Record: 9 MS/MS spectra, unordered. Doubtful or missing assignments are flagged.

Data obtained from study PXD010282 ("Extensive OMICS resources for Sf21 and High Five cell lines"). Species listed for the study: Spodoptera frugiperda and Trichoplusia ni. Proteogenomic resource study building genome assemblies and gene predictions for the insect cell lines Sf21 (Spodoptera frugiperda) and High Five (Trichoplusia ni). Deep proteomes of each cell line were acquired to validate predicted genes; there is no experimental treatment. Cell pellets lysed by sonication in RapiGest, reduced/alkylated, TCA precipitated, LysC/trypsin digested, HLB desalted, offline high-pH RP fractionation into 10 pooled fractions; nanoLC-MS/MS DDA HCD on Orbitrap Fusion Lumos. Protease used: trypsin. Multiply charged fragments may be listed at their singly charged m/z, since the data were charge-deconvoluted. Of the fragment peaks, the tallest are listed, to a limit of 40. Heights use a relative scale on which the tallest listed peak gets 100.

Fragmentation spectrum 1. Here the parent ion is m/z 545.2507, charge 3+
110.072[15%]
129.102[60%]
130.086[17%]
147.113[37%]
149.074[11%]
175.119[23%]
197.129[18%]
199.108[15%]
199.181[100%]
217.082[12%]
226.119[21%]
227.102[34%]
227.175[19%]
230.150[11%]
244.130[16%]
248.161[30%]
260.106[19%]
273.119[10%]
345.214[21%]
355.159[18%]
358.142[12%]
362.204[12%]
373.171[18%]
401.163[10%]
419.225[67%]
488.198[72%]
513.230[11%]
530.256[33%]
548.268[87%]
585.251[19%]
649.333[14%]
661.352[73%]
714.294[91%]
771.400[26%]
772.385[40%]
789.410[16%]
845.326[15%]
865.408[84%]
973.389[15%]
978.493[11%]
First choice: DKEDPEMQIEGNTK
Probability correct: 99%
Elemental formula: C66H108N18O28S | Calculated mass: 1632.7301 Da | Cleavages seen: 12 of 13
Fragment assignments:
110.072[15%] unassigned
129.102[60%] y1-H2O
130.086[17%] y1-NH3
147.113[37%] y1
149.074[11%] unassigned
175.119[23%] unassigned
197.129[18%] unassigned
199.108[15%] unassigned
199.181[100%] unassigned
217.082[12%] unassigned
226.119[21%] b2-H2O
227.102[34%] b2-NH3
227.175[19%] unassigned
230.150[11%] y2-H2O
244.130[16%] b2
248.161[30%] y2
260.106[19%] int MQ
273.119[10%] int GNT
345.214[21%] unassigned
355.159[18%] b3-H2O
358.142[12%] int PEM
362.204[12%] y3
373.171[18%] b3
401.163[10%] unassigned
419.225[67%] y4
488.198[72%] b4
513.230[11%] unassigned
530.256[33%] y5-H2O
548.268[87%] y5
585.251[19%] b5
649.333[14%] unassigned
661.352[73%] y6
714.294[91%] b6
771.400[26%] y7-H2O
772.385[40%] y7-NH3
789.410[16%] y7
845.326[15%] unassigned
865.408[84%] unassigned
973.389[15%] b8
978.493[11%] unassigned

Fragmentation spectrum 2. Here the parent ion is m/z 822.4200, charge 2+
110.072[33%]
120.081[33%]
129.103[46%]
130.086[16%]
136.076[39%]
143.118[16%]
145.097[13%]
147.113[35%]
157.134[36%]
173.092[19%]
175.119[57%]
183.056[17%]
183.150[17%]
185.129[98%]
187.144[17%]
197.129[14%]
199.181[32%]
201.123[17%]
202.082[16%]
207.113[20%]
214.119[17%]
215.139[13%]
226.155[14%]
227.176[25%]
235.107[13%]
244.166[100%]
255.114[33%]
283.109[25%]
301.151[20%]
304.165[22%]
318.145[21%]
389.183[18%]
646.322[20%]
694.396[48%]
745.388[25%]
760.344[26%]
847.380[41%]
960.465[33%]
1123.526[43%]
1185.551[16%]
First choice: TAQLIEFLHAEEDK
Probability correct: 60%
Fragment assignments:
110.072[33%] Imm-H
120.081[33%] Imm-F
129.103[46%] y1-H2O
130.086[16%] y1-NH3
136.076[39%] unassigned
143.118[16%] unassigned
145.097[13%] a2
147.113[35%] y1
157.134[36%] unassigned
173.092[19%] b2
175.119[57%] unassigned
183.056[17%] unassigned
183.150[17%] unassigned
185.129[98%] unassigned
187.144[17%] unassigned
197.129[14%] unassigned
199.181[32%] unassigned
201.123[17%] unassigned
202.082[16%] unassigned
207.113[20%] unassigned
214.119[17%] unassigned
215.139[13%] unassigned
226.155[14%] unassigned
227.176[25%] unassigned
235.107[13%] unassigned
244.166[100%] unassigned
255.114[33%] unassigned
283.109[25%] unassigned
301.151[20%] b3
304.165[22%] unassigned
318.145[21%] unassigned
389.183[18%] unassigned
646.322[20%] unassigned
694.396[48%] unassigned
745.388[25%] unassigned
760.344[26%] unassigned
847.380[41%] unassigned
960.465[33%] unassigned
1123.526[43%] unassigned
1185.551[16%] unassigned

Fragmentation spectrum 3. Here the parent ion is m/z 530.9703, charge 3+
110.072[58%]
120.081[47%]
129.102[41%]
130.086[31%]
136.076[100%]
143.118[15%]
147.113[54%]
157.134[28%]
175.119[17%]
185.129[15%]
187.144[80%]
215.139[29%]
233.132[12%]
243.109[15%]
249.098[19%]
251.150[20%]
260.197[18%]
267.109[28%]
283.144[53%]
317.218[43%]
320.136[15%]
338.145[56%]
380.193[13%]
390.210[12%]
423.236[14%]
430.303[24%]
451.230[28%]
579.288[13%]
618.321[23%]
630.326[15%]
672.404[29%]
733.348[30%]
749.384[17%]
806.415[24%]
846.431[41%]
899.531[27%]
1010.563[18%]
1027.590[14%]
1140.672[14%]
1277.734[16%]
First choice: IAEHLQGGLNQIGLK
Probability correct: 99%
Elemental formula: C70H119N21O21 | Calculated mass: 1589.8889 Da | Cleavages seen: 11 of 14
Fragment assignments:
110.072[58%] Imm-H
120.081[47%] unassigned
129.102[41%] y1-H2O
130.086[31%] y1-NH3
136.076[100%] unassigned
143.118[15%] unassigned
147.113[54%] y1
157.134[28%] a2
175.119[17%] unassigned
185.129[15%] b2
187.144[80%] unassigned
215.139[29%] unassigned
233.132[12%] unassigned
243.109[15%] int QGG
249.098[19%] unassigned
251.150[20%] unassigned
260.197[18%] y2
267.109[28%] unassigned
283.144[53%] unassigned
317.218[43%] y3
320.136[15%] int AEH-H2O
338.145[56%] int AEH
380.193[13%] int EHL
390.210[12%] unassigned
423.236[14%] a4
430.303[24%] y4
451.230[28%] b4
579.288[13%] unassigned
618.321[23%] unassigned
630.326[15%] unassigned
672.404[29%] y6
733.348[30%] unassigned
749.384[17%] unassigned
806.415[24%] b8
846.431[41%] unassigned
899.531[27%] y9
1010.563[18%] y10-NH3
1027.590[14%] y10
1140.672[14%] y11
1277.734[16%] y12

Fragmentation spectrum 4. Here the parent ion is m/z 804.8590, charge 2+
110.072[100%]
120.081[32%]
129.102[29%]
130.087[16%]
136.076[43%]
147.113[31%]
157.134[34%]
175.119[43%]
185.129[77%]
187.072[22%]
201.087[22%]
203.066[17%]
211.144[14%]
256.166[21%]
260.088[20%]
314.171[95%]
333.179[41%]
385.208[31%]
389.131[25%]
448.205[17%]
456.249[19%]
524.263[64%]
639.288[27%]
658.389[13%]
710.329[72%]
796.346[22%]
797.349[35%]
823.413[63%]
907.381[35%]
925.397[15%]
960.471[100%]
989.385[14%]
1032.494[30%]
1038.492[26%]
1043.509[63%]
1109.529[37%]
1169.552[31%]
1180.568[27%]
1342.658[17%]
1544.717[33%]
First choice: SDGELM(ox)HLADFMAR
Probability correct: 99%
Elemental formula: C67H105N19O23S2 | Calculated mass: 1607.7072 Da | Cleavages seen: 9 of 13
Fragment assignments:
110.072[100%] Imm-H
120.081[32%] Imm-F
129.102[29%] unassigned
130.087[16%] unassigned
136.076[43%] unassigned
147.113[31%] unassigned
157.134[34%] unassigned
175.119[43%] y1
185.129[77%] unassigned
187.072[22%] unassigned
201.087[22%] unassigned
203.066[17%] b2
211.144[14%] unassigned
256.166[21%] unassigned
260.088[20%] b3
314.171[95%] unassigned
333.179[41%] unassigned
385.208[31%] unassigned
389.131[25%] b4
448.205[17%] unassigned
456.249[19%] unassigned
524.263[64%] y4
639.288[27%] y5
658.389[13%] unassigned
710.329[72%] y6
796.346[22%] parent-NH3²⁺
797.349[35%] unassigned
823.413[63%] y7
907.381[35%] unassigned
925.397[15%] unassigned
960.471[100%] y8
989.385[14%] unassigned
1032.494[30%] unassigned
1038.492[26%] unassigned
1043.509[63%] y9-CH4SO
1109.529[37%] unassigned
1169.552[31%] unassigned
1180.568[27%] unassigned
1342.658[17%] y12-CH4SO
1544.717[33%] unassigned

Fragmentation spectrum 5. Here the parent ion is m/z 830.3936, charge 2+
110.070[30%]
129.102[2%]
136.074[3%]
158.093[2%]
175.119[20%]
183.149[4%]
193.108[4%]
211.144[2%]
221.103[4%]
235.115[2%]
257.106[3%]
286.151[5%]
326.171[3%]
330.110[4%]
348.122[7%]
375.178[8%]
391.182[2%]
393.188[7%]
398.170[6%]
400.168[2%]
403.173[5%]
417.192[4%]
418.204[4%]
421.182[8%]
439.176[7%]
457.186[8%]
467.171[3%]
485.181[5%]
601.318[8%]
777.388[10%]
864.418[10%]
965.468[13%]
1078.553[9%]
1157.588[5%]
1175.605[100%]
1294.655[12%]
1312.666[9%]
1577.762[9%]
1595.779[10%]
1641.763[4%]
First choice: EAM(ox)HPLTSPYVAGDR
Probability correct: 99%
Elemental formula: C71H110N20O24S | Calculated mass: 1658.7723 Da | Cleavages seen: 8 of 14
Fragment assignments:
110.070[30%] Imm-H
129.102[2%] unassigned
136.074[3%] Imm-Y
158.093[2%] y1-NH3
175.119[20%] y1
183.149[4%] int PL-CO
193.108[4%] unassigned
211.144[2%] int PL
221.103[4%] unassigned
235.115[2%] unassigned
257.106[3%] unassigned
286.151[5%] unassigned
326.171[3%] unassigned
330.110[4%] b3-H2O
348.122[7%] b3
375.178[8%] unassigned
391.182[2%] unassigned
393.188[7%] unassigned
398.170[6%] unassigned
400.168[2%] unassigned
403.173[5%] unassigned
417.192[4%] unassigned
418.204[4%] y4
421.182[8%] b4-CH4SO
439.176[7%] unassigned
457.186[8%] a4
467.171[3%] b4-H2O
485.181[5%] b4
601.318[8%] unassigned
777.388[10%] y7
864.418[10%] y8
965.468[13%] y9
1078.553[9%] y10
1157.588[5%] y11-H2O
1175.605[100%] y11
1294.655[12%] y12-H2O
1312.666[9%] y12
1577.762[9%] unassigned
1595.779[10%] unassigned
1641.763[4%] unassigned

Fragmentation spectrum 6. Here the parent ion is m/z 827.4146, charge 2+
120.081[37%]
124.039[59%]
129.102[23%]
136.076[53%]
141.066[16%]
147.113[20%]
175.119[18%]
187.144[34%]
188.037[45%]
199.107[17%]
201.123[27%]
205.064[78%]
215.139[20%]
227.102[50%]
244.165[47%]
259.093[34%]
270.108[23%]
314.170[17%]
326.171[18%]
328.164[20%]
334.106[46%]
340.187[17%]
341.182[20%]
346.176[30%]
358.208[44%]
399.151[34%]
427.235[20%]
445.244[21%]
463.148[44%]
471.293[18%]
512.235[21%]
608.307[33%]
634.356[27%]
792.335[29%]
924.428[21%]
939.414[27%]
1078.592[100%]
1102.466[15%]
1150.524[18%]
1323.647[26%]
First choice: GM(ox)EEIPFTVYINPK
Probability correct: 99%
Elemental formula: C76H116N16O23S | Calculated mass: 1652.8120 Da | Cleavages seen: 9 of 13
Fragment assignments:
120.081[37%] Imm-F
124.039[59%] unassigned
129.102[23%] y1-H2O
136.076[53%] Imm-Y
141.066[16%] b2-CH4SO
147.113[20%] y1
175.119[18%] unassigned
187.144[34%] unassigned
188.037[45%] unassigned
199.107[17%] unassigned
201.123[27%] int TV
205.064[78%] b2
215.139[20%] unassigned
227.102[50%] unassigned
244.165[47%] y2
259.093[34%] int EE
270.108[23%] b3-CH4SO
314.170[17%] unassigned
326.171[18%] unassigned
328.164[20%] int PFT-H2O
334.106[46%] b3
340.187[17%] int EIP
341.182[20%] y3-NH3
346.176[30%] int PFT
358.208[44%] y3
399.151[34%] b4-CH4SO
427.235[20%] unassigned
445.244[21%] int PFTV
463.148[44%] b4
471.293[18%] y4
512.235[21%] b5-CH4SO
608.307[33%] int PFTVY
634.356[27%] y5
792.335[29%] unassigned
924.428[21%] unassigned
939.414[27%] unassigned
1078.592[100%] y9
1102.466[15%] unassigned
1150.524[18%] unassigned
1323.647[26%] unassigned

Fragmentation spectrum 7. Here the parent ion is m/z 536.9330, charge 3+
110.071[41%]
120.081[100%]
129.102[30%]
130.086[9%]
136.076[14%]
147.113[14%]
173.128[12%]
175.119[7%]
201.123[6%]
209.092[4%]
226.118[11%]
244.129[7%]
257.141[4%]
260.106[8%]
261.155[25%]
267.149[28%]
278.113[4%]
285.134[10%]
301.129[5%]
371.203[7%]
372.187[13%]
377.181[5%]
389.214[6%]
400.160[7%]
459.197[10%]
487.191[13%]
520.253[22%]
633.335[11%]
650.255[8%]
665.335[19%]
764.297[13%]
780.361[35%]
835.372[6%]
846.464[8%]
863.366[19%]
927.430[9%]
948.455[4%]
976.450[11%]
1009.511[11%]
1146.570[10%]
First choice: ISDFHYNVIMQNK
Probability correct: 99%
Elemental formula: C72H109N19O21S | Calculated mass: 1607.7766 Da | Cleavages seen: 8 of 12
Fragment assignments:
110.071[41%] Imm-H
120.081[100%] Imm-F
129.102[30%] y1-H2O
130.086[9%] y1-NH3
136.076[14%] Imm-Y
147.113[14%] y1
173.128[12%] a2
175.119[7%] unassigned
201.123[6%] b2
209.092[4%] unassigned
226.118[11%] unassigned
244.129[7%] y2-NH3
257.141[4%] int FH-CO
260.106[8%] int MQ
261.155[25%] y2
267.149[28%] unassigned
278.113[4%] int YN
285.134[10%] int FH
301.129[5%] int HY
371.203[7%] y3-H2O
372.187[13%] y3-NH3
377.181[5%] int YNV
389.214[6%] y3
400.160[7%] int DFH
459.197[10%] unassigned
487.191[13%] int SDFH
520.253[22%] y4
633.335[11%] y5
650.255[8%] unassigned
665.335[19%] unassigned
764.297[13%] unassigned
780.361[35%] unassigned
835.372[6%] unassigned
846.464[8%] unassigned
863.366[19%] unassigned
927.430[9%] unassigned
948.455[4%] a8
976.450[11%] b8
1009.511[11%] y8
1146.570[10%] y9

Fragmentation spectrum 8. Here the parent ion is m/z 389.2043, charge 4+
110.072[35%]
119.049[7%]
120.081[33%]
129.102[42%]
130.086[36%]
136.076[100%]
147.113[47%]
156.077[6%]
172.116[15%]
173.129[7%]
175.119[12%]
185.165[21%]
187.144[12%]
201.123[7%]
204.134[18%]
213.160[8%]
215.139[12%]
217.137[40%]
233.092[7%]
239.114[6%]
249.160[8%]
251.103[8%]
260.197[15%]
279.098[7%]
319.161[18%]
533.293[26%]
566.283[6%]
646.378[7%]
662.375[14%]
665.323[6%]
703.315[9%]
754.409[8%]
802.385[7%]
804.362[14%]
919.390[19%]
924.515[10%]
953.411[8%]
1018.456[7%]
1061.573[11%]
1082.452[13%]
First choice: LYDTHGLHEEVIK
Probability correct: 90%
Elemental formula: C70H108N18O22 | Calculated mass: 1552.7886 Da | Cleavages seen: 5 of 12
Fragment assignments:
110.072[35%] Imm-H
119.049[7%] unassigned
120.081[33%] unassigned
129.102[42%] y1-H2O
130.086[36%] y1-NH3
136.076[100%] Imm-Y
147.113[47%] y1
156.077[6%] unassigned
172.116[15%] unassigned
173.129[7%] unassigned
175.119[12%] unassigned
185.165[21%] unassigned
187.144[12%] unassigned
201.123[7%] unassigned
204.134[18%] unassigned
213.160[8%] unassigned
215.139[12%] unassigned
217.137[40%] unassigned
233.092[7%] unassigned
239.114[6%] unassigned
249.160[8%] a2
251.103[8%] unassigned
260.197[15%] y2
279.098[7%] unassigned
319.161[18%] unassigned
533.293[26%] unassigned
566.283[6%] unassigned
646.378[7%] unassigned
662.375[14%] unassigned
665.323[6%] unassigned
703.315[9%] unassigned
754.409[8%] y6
802.385[7%] unassigned
804.362[14%] unassigned
919.390[19%] unassigned
924.515[10%] y8
953.411[8%] unassigned
1018.456[7%] unassigned
1061.573[11%] y9
1082.452[13%] unassigned

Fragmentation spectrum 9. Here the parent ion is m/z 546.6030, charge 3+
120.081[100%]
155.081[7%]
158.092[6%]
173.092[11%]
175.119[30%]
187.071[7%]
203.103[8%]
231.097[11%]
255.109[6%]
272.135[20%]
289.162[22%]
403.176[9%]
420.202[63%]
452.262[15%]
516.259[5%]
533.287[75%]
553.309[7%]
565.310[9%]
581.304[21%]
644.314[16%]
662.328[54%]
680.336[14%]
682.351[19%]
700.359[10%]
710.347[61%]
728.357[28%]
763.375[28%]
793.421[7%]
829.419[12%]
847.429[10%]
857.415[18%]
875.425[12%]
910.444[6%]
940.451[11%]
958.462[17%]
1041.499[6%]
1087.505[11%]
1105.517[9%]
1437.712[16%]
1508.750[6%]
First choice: EALREEFTELMNR
Probability correct: 99%
Elemental formula: C69H112N20O24S | Calculated mass: 1636.7879 Da | Cleavages seen: 9 of 12
Fragment assignments:
120.081[100%] Imm-F
155.081[7%] unassigned
158.092[6%] y1-NH3
173.092[11%] a2
175.119[30%] y1
187.071[7%] unassigned
203.103[8%] int TE-CO
231.097[11%] int TE
255.109[6%] unassigned
272.135[20%] y2-NH3
289.162[22%] y2
403.176[9%] y3-NH3
420.202[63%] y3
452.262[15%] b4-H2O
516.259[5%] y4-NH3
533.287[75%] y4
553.309[7%] unassigned
565.310[9%] unassigned
581.304[21%] b5-H2O
644.314[16%] y5-H2O
662.328[54%] y5
680.336[14%] unassigned
682.351[19%] unassigned
700.359[10%] a6
710.347[61%] b6-H2O
728.357[28%] b6
763.375[28%] y6
793.421[7%] unassigned
829.419[12%] unassigned
847.429[10%] a7
857.415[18%] b7-H2O
875.425[12%] b7
910.444[6%] y7
940.451[11%] unassigned
958.462[17%] b8-H2O
1041.499[6%] unassigned
1087.505[11%] b9-H2O
1105.517[9%] b9
1437.712[16%] y11
1508.750[6%] y12